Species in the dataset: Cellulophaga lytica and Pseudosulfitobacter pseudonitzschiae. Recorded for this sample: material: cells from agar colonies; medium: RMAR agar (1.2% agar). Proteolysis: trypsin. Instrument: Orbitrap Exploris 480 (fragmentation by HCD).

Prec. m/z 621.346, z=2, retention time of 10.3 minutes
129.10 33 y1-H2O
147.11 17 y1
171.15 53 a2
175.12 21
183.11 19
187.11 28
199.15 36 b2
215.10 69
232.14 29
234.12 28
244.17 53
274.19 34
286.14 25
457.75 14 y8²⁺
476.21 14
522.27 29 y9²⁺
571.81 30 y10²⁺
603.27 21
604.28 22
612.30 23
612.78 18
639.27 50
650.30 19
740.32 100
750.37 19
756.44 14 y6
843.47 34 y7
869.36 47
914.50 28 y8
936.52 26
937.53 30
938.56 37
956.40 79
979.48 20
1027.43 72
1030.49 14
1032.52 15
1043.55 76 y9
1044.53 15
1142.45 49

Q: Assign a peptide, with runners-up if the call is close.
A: VVEASENPIRK
Probability: 0.99
Close rivals: none in contention

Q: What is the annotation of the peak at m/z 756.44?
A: The peak at m/z 756.44 comes from y6, that is, the last 6 residues (ENPIRK), charge 1+.

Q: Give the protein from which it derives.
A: UDP-N-acetylmuramate--L-alanine ligase (Celly_2122, F0REG8, Cellulophaga lytica), residues 230 to 240.